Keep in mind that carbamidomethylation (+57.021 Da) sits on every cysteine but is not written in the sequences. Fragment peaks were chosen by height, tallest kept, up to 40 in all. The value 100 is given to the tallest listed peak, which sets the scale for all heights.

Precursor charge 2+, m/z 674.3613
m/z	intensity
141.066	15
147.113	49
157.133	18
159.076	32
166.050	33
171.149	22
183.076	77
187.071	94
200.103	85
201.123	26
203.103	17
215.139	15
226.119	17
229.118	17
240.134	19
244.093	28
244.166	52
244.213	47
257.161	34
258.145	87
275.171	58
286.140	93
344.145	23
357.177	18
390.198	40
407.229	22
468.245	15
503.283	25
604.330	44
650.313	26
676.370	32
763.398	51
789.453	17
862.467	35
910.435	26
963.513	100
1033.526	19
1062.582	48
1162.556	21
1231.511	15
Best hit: GEVVTVINEYPK
Estimated confidence: 99%
Molecular formula: C61H98N14O20 | Precursor mass error: -0.1 ppm | Explained intensity: 55% | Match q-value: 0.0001 | From protein: Uncharacterized protein (EHI_095200, C4M4T2) | Residues: 410-421 | Measured neutral mass: 1346.708 Da | Residues the ladder does not order: G1-E2, N8-E9
Peak identities:
147.11 y1+
159.08 a2+
187.07 b2+
201.12 internal-VT
229.12 internal-EV
244.09 internal-NE
244.17 y2+
258.15 a3+
286.14 b3+
357.18 internal-INE
390.20 y3-NH3+
407.23 y3+
468.25 b5-H2O+
650.31 y5+
763.40 y6+
862.47 y7+
963.51 y8+
1062.58 y9+

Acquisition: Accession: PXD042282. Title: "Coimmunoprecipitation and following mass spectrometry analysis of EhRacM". Source species: Entamoeba histolytica HM-1:IMSS. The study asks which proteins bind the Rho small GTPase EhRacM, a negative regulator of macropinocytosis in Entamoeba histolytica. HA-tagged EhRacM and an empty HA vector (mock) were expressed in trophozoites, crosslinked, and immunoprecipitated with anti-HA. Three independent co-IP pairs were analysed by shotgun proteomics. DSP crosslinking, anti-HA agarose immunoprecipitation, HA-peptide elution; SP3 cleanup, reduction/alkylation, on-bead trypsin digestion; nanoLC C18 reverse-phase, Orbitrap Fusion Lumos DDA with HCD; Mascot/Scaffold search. Cleavage enzyme: trypsin. Run on Orbitrap Fusion Lumos.